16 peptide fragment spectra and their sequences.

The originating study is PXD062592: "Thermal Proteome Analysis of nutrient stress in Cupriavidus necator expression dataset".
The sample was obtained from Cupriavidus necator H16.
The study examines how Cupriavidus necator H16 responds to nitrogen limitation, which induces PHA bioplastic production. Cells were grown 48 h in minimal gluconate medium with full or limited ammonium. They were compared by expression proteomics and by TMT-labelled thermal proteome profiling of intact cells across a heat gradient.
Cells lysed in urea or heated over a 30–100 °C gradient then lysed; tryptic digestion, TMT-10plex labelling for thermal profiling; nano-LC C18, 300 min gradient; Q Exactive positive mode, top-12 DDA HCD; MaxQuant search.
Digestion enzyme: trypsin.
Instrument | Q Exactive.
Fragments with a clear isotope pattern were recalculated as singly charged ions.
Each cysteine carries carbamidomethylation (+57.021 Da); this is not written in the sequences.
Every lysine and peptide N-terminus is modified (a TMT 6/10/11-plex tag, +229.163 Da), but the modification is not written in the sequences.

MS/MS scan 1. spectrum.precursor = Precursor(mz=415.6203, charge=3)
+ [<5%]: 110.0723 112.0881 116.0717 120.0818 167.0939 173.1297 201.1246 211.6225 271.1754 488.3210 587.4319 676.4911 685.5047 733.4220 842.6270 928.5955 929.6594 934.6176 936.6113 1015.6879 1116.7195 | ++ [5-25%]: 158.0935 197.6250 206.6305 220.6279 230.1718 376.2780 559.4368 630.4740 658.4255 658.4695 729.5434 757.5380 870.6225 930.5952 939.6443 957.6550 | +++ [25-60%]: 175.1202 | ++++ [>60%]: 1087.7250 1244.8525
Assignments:
| m/z | ion |
|---|---|
| 175.1202 | y1 |
| 488.3210 | y4 |
| 658.4255 | y6 |
| 587.4319 | b1 |
| 658.4695 | b2 |
| 757.5380 | b3 |
| 870.6225 | b4 |
| 957.6550 | b5 |
| 158.0935 | y1-NH3 |
| 271.1754 | y2-NH3 |
| 939.6443 | b5-H2O |
| 559.4368 | a1 |
| 630.4740 | a2 |
| 729.5434 | a3 |
| 842.6270 | a4 |
| 929.6594 | a5 |
| 1244.8525 | precursor |
| 112.0881 | immonium R-NH3 |
| 230.1718 | intact tag |
Ranking:
- KAVISLR - 99%
Matched intensity: 62%
Bonds covered: 6 of 6

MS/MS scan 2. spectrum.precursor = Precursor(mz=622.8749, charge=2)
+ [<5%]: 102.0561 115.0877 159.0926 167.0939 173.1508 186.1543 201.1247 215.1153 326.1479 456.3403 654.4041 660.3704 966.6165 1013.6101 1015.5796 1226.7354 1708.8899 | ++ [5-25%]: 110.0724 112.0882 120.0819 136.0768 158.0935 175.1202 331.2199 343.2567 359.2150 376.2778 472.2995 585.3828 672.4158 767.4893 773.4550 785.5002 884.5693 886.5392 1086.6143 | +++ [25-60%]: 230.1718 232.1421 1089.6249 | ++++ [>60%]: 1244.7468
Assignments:
| m/z | ion |
|---|---|
| 175.1202 | y1 |
| 232.1421 | y2 |
| 660.3704 | y6 |
| 773.4550 | y7 |
| 886.5392 | y8 |
| 359.2150 | b1 |
| 472.2995 | b2 |
| 585.3828 | b3 |
| 672.4158 | b4 |
| 785.5002 | b5 |
| 884.5693 | b6 |
| 1013.6101 | b7 |
| 158.0935 | y1-NH3 |
| 215.1153 | y2-NH3 |
| 654.4041 | b4-H2O |
| 767.4893 | b5-H2O |
| 331.2199 | a1 |
| 1244.7468 | precursor |
| 102.0561 | immonium E |
| 112.0882 | immonium R-NH3 |
| 230.1718 | intact tag |
Ranking:
- ELLSLVEGR - 99%
Matched intensity: 71%
Bonds covered: 8 of 8

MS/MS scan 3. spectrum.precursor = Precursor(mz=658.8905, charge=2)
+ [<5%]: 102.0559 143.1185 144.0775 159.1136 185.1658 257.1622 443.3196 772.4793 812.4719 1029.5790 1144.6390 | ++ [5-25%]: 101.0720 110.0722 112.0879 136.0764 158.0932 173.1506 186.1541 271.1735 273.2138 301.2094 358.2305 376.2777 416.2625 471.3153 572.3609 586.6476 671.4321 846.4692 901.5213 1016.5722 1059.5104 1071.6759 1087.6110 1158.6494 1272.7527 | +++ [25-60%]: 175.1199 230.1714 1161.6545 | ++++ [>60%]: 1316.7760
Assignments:
| m/z | ion |
|---|---|
| 175.1199 | y1 |
| 416.2625 | y3 |
| 846.4692 | y7 |
| 1016.5722 | y9 |
| 301.2094 | b1 |
| 358.2305 | b2 |
| 471.3153 | b3 |
| 572.3609 | b4 |
| 671.4321 | b5 |
| 772.4793 | b6 |
| 901.5213 | b7 |
| 1029.5790 | b8 |
| 158.0932 | y1-NH3 |
| 271.1735 | y2-NH3 |
| 273.2138 | a1 |
| 443.3196 | a3 |
| 1316.7760 | precursor |
| 101.0720 | immonium Q |
| 102.0559 | immonium E |
| 112.0879 | immonium R-NH3 |
| 230.1714 | intact tag |
Ranking:
- AGITVTEQLR - 99%
Matched intensity: 65%
Bonds covered: 9 of 9

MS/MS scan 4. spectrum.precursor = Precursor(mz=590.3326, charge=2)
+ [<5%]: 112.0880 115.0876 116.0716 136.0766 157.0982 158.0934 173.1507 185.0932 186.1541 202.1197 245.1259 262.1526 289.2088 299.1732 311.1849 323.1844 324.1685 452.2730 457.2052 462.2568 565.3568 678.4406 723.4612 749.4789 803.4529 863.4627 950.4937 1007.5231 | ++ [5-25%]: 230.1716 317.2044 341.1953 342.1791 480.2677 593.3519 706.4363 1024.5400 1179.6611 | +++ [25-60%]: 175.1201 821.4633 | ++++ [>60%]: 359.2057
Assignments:
| m/z | ion |
|---|---|
| 175.1201 | y1 |
| 262.1526 | y2 |
| 359.2057 | y3 |
| 863.4627 | y7 |
| 317.2044 | b1 |
| 480.2677 | b2 |
| 593.3519 | b3 |
| 706.4363 | b4 |
| 821.4633 | b5 |
| 158.0934 | y1-NH3 |
| 245.1259 | y2-NH3 |
| 341.1953 | y3-H2O |
| 342.1791 | y3-NH3 |
| 457.2052 | y4-NH3 |
| 462.2568 | b2-H2O |
| 803.4529 | b5-H2O |
| 289.2088 | a1 |
| 452.2730 | a2 |
| 565.3568 | a3 |
| 678.4406 | a4 |
| 1179.6611 | precursor |
| 157.0982 | int. PS-CO |
| 185.0932 | int. PS |
| 112.0880 | immonium R-NH3 |
| 136.0766 | immonium Y |
| 230.1716 | intact tag |
Ranking:
- SYLLDPSR - 99%
Matched intensity: 89%
Bonds covered: 7 of 7

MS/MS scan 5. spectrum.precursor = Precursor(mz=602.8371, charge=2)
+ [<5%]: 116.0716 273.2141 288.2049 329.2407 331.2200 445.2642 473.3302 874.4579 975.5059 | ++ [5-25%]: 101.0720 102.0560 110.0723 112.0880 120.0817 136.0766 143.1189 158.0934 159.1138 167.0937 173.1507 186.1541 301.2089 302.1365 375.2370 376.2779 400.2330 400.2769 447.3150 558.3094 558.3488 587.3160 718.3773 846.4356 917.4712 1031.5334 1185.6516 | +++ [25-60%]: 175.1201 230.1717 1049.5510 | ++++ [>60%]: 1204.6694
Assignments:
| m/z | ion |
|---|---|
| 175.1201 | y1 |
| 288.2049 | y2 |
| 874.4579 | y7 |
| 331.2200 | b1 |
| 445.2642 | b2 |
| 558.3488 | b3 |
| 718.3773 | b4 |
| 846.4356 | b5 |
| 917.4712 | b6 |
| 158.0934 | y1-NH3 |
| 1204.6694 | precursor |
| 101.0720 | immonium Q |
| 112.0880 | immonium R-NH3 |
| 230.1717 | intact tag |
Ranking:
- TNLCQAIR - 99%
Matched intensity: 51%
Bonds covered: 7 of 7

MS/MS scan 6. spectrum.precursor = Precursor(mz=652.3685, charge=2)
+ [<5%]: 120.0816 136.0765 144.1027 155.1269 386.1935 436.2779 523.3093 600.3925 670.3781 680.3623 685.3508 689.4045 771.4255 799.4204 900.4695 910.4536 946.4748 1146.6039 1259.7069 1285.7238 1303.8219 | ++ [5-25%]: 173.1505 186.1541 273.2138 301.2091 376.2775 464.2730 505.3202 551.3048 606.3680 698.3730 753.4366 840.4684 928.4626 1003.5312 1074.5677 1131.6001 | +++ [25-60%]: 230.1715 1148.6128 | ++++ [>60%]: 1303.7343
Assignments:
| m/z | ion |
|---|---|
| 376.2775 | y1 |
| 505.3202 | y2 |
| 606.3680 | y3 |
| 753.4366 | y4 |
| 840.4684 | y5 |
| 1003.5312 | y6 |
| 301.2091 | b1 |
| 464.2730 | b2 |
| 551.3048 | b3 |
| 698.3730 | b4 |
| 799.4204 | b5 |
| 928.4626 | b6 |
| 680.3623 | b4-H2O |
| 910.4536 | b6-H2O |
| 273.2138 | a1 |
| 436.2779 | a2 |
| 523.3093 | a3 |
| 670.3781 | a4 |
| 771.4255 | a5 |
| 900.4695 | a6 |
| 1303.7343 | precursor |
| 120.0816 | immonium F |
| 136.0765 | immonium Y |
| 230.1715 | intact tag |
Ranking:
- AYSFTEK - 99%
Matched intensity: 74%
Bonds covered: 6 of 6

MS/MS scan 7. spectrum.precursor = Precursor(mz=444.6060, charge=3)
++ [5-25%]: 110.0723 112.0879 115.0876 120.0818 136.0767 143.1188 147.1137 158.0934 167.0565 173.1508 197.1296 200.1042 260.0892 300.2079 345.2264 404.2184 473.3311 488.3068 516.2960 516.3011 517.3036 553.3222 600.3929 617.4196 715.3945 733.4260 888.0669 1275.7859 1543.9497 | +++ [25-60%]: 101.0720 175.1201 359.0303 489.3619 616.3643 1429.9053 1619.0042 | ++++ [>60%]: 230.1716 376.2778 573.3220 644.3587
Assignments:
| m/z | ion |
|---|---|
| 376.2778 | y1 |
| 489.3619 | y2 |
| 617.4196 | y3 |
| 516.2960 | b3 |
| 573.3220 | b4 |
| 644.3587 | b5 |
| 715.3945 | b6 |
| 600.3929 | y3-NH3 |
| 488.3068 | a3 |
| 616.3643 | a5 |
| 200.1042 | int. AGA |
| 101.0720 | immonium Q |
| 230.1716 | intact tag |
Ranking:
- TNAGAAQLK - 99%
Matched intensity: 51%
Bonds covered: 6 of 8

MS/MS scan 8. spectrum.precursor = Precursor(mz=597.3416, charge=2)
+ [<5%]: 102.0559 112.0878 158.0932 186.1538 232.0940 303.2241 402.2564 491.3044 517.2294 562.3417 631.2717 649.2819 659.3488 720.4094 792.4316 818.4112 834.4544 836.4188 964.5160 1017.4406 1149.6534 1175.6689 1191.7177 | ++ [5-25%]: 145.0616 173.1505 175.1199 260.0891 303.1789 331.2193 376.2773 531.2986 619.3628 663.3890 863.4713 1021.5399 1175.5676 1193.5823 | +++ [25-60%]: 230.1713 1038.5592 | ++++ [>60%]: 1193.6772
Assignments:
| m/z | ion |
|---|---|
| 376.2773 | y1 |
| 663.3890 | y4 |
| 792.4316 | y5 |
| 863.4713 | y6 |
| 331.2193 | b1 |
| 402.2564 | b2 |
| 531.2986 | b3 |
| 818.4112 | b6 |
| 303.2241 | a1 |
| 1193.6772 | precursor |
| 102.0559 | immonium E |
| 230.1713 | intact tag |
Ranking:
- TAEGTEK - 90%
Matched intensity: 51%
Bonds covered: 4 of 6

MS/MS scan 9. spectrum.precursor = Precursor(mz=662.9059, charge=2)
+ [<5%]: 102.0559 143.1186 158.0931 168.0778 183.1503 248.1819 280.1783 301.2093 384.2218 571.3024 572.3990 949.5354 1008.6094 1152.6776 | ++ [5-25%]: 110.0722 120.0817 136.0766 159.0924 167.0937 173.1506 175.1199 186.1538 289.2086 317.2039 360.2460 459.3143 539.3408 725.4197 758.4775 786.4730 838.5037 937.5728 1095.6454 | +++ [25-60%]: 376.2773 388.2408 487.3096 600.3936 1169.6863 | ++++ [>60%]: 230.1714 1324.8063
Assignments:
| m/z | ion |
|---|---|
| 376.2773 | y1 |
| 539.3408 | y2 |
| 725.4197 | y3 |
| 838.5037 | y4 |
| 937.5728 | y5 |
| 1008.6094 | y6 |
| 317.2039 | b1 |
| 388.2408 | b2 |
| 487.3096 | b3 |
| 600.3936 | b4 |
| 786.4730 | b5 |
| 949.5354 | b6 |
| 289.2086 | a1 |
| 360.2460 | a2 |
| 459.3143 | a3 |
| 572.3990 | a4 |
| 758.4775 | a5 |
| 1324.8063 | precursor |
| 136.0766 | immonium Y |
| 159.0924 | immonium W |
| 230.1714 | intact tag |
Ranking:
- SAVLWYK - 99%
Matched intensity: 78%
Bonds covered: 6 of 6

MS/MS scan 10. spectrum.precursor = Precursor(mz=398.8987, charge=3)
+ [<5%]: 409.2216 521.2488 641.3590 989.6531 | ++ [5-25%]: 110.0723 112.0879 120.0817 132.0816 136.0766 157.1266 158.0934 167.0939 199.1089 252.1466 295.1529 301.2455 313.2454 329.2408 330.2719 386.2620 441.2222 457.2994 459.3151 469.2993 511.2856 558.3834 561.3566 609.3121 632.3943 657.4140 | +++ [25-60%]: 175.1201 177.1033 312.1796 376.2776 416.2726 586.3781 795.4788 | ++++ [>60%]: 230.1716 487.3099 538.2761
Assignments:
| m/z | ion |
|---|---|
| 175.1201 | y1 |
| 312.1796 | y2 |
| 441.2222 | y3 |
| 538.2761 | y4 |
| 609.3121 | y5 |
| 329.2408 | b1 |
| 416.2726 | b2 |
| 487.3099 | b3 |
| 586.3781 | b4 |
| 657.4140 | b5 |
| 158.0934 | y1-NH3 |
| 295.1529 | y2-NH3 |
| 521.2488 | y4-NH3 |
| 469.2993 | b3-H2O |
| 301.2455 | a1 |
| 459.3151 | a3 |
| 558.3834 | a4 |
| 110.0723 | immonium H |
| 112.0879 | immonium R-NH3 |
| 230.1716 | intact tag |
Ranking:
- VSAVAPEHR - 99%
Matched intensity: 72%
Bonds covered: 8 of 8

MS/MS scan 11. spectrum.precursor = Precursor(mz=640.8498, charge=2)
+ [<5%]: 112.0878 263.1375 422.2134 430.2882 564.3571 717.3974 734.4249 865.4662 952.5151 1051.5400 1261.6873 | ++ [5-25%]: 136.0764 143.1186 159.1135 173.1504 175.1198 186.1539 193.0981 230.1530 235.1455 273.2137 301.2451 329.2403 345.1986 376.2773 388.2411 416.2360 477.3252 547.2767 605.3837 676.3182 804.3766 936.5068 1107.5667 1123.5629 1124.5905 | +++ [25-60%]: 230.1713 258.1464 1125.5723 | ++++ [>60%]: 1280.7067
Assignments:
| m/z | ion |
|---|---|
| 376.2773 | y1 |
| 477.3252 | y2 |
| 605.3837 | y3 |
| 734.4249 | y4 |
| 865.4662 | y5 |
| 936.5068 | y6 |
| 345.1986 | b1 |
| 416.2360 | b2 |
| 547.2767 | b3 |
| 676.3182 | b4 |
| 804.3766 | b5 |
| 717.3974 | y4-NH3 |
| 388.2411 | a2 |
| 230.1713 | intact tag |
Ranking:
- DAMEQTK - 99%
Matched intensity: 33%
Bonds covered: 6 of 6

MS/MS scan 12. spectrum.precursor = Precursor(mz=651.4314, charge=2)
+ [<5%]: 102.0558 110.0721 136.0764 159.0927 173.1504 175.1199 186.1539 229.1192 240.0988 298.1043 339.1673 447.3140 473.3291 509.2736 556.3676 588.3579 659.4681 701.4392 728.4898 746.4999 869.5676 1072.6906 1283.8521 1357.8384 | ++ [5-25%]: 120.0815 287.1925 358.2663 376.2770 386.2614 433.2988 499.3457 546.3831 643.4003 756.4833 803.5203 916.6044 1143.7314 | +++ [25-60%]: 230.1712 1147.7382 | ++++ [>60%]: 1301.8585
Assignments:
| m/z | ion |
|---|---|
| 376.2770 | y1 |
| 433.2988 | y2 |
| 546.3831 | y3 |
| 659.4681 | y4 |
| 746.4999 | y5 |
| 803.5203 | y6 |
| 916.6044 | y7 |
| 287.1925 | b1 |
| 386.2614 | b2 |
| 499.3457 | b3 |
| 556.3676 | b4 |
| 643.4003 | b5 |
| 756.4833 | b6 |
| 869.5676 | b7 |
| 728.4898 | y5-H2O |
| 358.2663 | a2 |
| 1301.8585 | precursor |
| 230.1712 | intact tag |
Ranking:
- GVLGSLLGK - 99%
Matched intensity: 70%
Bonds covered: 8 of 8

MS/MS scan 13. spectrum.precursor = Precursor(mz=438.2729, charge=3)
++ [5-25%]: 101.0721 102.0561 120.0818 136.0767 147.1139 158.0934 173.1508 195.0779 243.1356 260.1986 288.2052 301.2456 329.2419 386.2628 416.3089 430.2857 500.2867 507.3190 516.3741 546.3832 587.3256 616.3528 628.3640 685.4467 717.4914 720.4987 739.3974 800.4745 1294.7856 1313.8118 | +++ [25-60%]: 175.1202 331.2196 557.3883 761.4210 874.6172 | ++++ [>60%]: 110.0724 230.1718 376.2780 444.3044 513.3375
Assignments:
| m/z | ion |
|---|---|
| 376.2780 | y1 |
| 513.3375 | y2 |
| 628.3640 | y3 |
| 331.2196 | b1 |
| 444.3044 | b2 |
| 557.3883 | b3 |
| 685.4467 | b4 |
| 800.4745 | b5 |
| 739.3974 | y4-NH3 |
| 416.3089 | a2 |
| 101.0721 | immonium Q |
| 110.0724 | immonium H |
| 230.1718 | intact tag |
Ranking:
- TLLQDHK - 99%
Matched intensity: 61%
Bonds covered: 6 of 6

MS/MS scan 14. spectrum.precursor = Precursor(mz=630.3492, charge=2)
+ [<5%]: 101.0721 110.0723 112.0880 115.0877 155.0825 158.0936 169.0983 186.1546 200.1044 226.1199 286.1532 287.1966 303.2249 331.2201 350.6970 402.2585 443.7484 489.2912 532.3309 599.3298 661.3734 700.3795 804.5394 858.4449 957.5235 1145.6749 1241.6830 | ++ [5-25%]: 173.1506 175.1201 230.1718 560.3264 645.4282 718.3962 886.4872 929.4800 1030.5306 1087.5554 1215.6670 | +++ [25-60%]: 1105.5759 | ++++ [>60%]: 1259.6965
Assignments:
| m/z | ion |
|---|---|
| 175.1201 | y1 |
| 599.3298 | y6 |
| 700.3795 | y7 |
| 350.6970 | y7 2+ |
| 858.4449 | y9 |
| 929.4800 | y10 |
| 331.2201 | b1 |
| 402.2585 | b2 |
| 489.2912 | b3 |
| 560.3264 | b4 |
| 661.3734 | b5 |
| 718.3962 | b6 |
| 886.4872 | b8 |
| 957.5235 | b9 |
| 158.0936 | y1-NH3 |
| 286.1532 | y2-NH3 |
| 303.2249 | a1 |
| 532.3309 | a4 |
| 1259.6965 | precursor |
| 226.1199 | int. GPA |
| 101.0721 | immonium Q |
| 112.0880 | immonium R-NH3 |
| 230.1718 | intact tag |
Ranking:
- TASATGPAAQR - 99%
Matched intensity: 68%
Bonds covered: 9 of 10

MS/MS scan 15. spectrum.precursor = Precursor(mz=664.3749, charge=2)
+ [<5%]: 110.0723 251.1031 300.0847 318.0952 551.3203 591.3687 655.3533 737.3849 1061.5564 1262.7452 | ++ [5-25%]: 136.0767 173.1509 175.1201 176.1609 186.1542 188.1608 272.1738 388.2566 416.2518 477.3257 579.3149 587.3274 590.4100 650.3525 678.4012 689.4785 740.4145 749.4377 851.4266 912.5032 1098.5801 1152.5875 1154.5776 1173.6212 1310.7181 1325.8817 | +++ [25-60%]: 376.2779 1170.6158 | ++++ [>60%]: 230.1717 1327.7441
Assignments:
| m/z | ion |
|---|---|
| 376.2779 | y1 |
| 477.3257 | y2 |
| 591.3687 | y3 |
| 678.4012 | y4 |
| 749.4377 | y5 |
| 912.5032 | y6 |
| 416.2518 | b1 |
| 579.3149 | b2 |
| 650.3525 | b3 |
| 737.3849 | b4 |
| 851.4266 | b5 |
| 388.2566 | a1 |
| 551.3203 | a2 |
| 1327.7441 | precursor |
| 136.0767 | immonium Y |
| 230.1717 | intact tag |
Ranking:
- WYASNTK - 99%
Matched intensity: 65%
Bonds covered: 6 of 6

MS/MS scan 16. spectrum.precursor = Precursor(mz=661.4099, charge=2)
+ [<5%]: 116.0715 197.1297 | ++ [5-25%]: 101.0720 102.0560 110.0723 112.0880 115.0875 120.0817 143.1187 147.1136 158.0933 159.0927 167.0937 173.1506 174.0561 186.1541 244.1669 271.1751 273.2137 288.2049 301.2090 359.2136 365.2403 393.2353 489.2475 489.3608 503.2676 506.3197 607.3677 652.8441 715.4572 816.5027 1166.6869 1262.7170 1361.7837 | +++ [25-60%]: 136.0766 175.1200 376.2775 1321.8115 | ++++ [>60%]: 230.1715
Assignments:
| m/z | ion |
|---|---|
| 376.2775 | y1 |
| 489.3608 | y2 |
| 715.4572 | y4 |
| 816.5027 | y5 |
| 393.2353 | b1 |
| 506.3197 | b2 |
| 607.3677 | b3 |
| 365.2403 | a1 |
| 1321.8115 | precursor |
| 102.0560 | immonium E |
| 136.0766 | immonium Y |
| 230.1715 | intact tag |
Ranking:
- YITPELK - 95%
Matched intensity: 51%
Bonds covered: 5 of 6